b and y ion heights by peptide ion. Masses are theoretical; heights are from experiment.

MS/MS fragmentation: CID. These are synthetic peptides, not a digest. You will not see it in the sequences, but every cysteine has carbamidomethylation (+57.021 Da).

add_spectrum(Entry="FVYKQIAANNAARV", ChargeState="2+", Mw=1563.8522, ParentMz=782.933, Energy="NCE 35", peaks=[(247.144,70,"b2"),(274.187,30,"y2"),(345.224,30,"y3"),(410.207,70,"b3"),(416.262,40,"y4"),(530.305,80,"y5"),(538.302,70,"b4"),(578.333,150,"y11++"),(610.825,30,"b11++"),(644.347,210,"y6"),(659.865,430,"y12++"),(666.361,270,"b5"),(709.399,40,"y13++"),(715.385,480,"y7"),(724.394,240,"b13++"),(786.422,150,"y8"),(850.482,130,"b7"),(899.506,729,"y9"),(921.519,80,"b8"),(1027.564,999,"y10"),(1035.562,20,"b9"),(1149.605,20,"b10"),(1155.659,110,"y11"),(1220.642,20,"b11"),(1291.679,30,"b12"),(1318.723,80,"y12")])

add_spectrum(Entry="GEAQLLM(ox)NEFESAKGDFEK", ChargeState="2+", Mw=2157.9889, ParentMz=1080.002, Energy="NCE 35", peaks=[(423.224,384,"y3"),(499.251,154,"b5"),(538.251,154,"y4"),(595.272,999,"y5"),(612.335,154,"b6"),(723.367,384,"y6"),(759.371,154,"b7"),(794.404,384,"y7"),(830.880,230,"y14++"),(881.436,999,"y8"),(887.422,461,"y15++"),(951.451,230,"y16++"),(986.970,692,"y17++"),(1002.456,230,"b9"),(1006.949,230,"b18++"),(1010.479,384,"y9"),(1051.491,154,"y18++"),(1149.525,154,"b10"),(1157.547,692,"y10"),(1278.567,230,"b11"),(1286.590,307,"y11"),(1365.599,77,"b12"),(1400.633,692,"y12"),(1436.636,230,"b13"),(1547.668,845,"y13"),(1564.731,230,"b14"),(1660.752,461,"y14"),(1736.780,384,"b16"),(1773.836,154,"y15"),(1883.848,77,"b17")])

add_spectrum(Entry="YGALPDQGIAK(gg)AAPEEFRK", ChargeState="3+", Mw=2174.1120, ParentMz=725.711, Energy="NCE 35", peaks=[(221.092,50,"b2"),(292.129,150,"b3"),(403.214,10,"y6++"),(405.213,60,"b4"),(450.282,10,"y3"),(579.325,10,"y4"),(630.838,20,"y10++"),(650.338,10,"b12++"),(685.857,10,"b13++"),(687.380,30,"y11++"),(708.367,30,"y5"),(715.891,30,"y12++"),(779.920,80,"y13++"),(805.420,70,"y6"),(837.434,30,"y14++"),(876.457,20,"y7"),(885.960,999,"y15++"),(915.457,10,"b9"),(942.502,80,"y16++"),(947.495,10,"y8"),(978.021,30,"y17++"),(1006.532,50,"y18++")])

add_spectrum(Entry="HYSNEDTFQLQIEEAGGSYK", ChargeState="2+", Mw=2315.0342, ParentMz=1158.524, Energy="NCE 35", peaks=[(388.162,20,"b3"),(397.208,40,"y3"),(454.230,70,"y4"),(502.204,50,"b4"),(511.251,240,"y5"),(582.288,400,"y6"),(618.270,20,"b10++"),(631.247,160,"b5"),(682.299,20,"b11++"),(711.331,390,"y7"),(738.841,20,"b12++"),(746.274,599,"b6"),(785.891,20,"y14++"),(803.363,50,"b13++"),(840.373,809,"y8"),(847.322,140,"b7"),(867.884,10,"b14++"),(903.402,20,"b15++"),(907.926,10,"y16++"),(931.913,20,"b16++"),(953.457,689,"y9"),(960.424,20,"b17++"),(964.947,20,"y17++"),(994.390,410,"b8"),(1003.940,20,"b18++"),(1008.463,40,"y18++"),(1081.516,859,"y10"),(1085.472,40,"b19++"),(1089.995,190,"y19++"),(1122.449,529,"b9"),(1194.600,739,"y11"),(1235.533,729,"b10"),(1322.659,549,"y12"),(1363.591,629,"b11"),(1469.727,460,"y13"),(1476.675,619,"b12"),(1570.775,999,"y14"),(1605.718,390,"b13"),(1685.802,360,"y15"),(1734.761,350,"b14"),(1805.798,290,"b15"),(1814.844,110,"y16"),(1862.819,100,"b16"),(1919.841,60,"b17"),(1928.887,220,"y17")])

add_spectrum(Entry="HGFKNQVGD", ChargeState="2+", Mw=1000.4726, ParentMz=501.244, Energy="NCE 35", peaks=[(191.066,58,"y2"),(195.088,256,"b2"),(290.135,93,"y3"),(292.651,186,"b5++"),(330.669,23,"y6++"),(342.156,290,"b3"),(356.680,93,"b6++"),(404.203,46,"y7++"),(406.214,999,"b7++"),(418.193,302,"y4"),(434.725,418,"b8++"),(470.251,221,"b4"),(532.236,58,"y5"),(584.294,58,"b5"),(660.331,244,"y6"),(712.353,279,"b6"),(807.400,430,"y7"),(811.421,58,"b7"),(864.421,825,"y8"),(868.442,46,"b8")])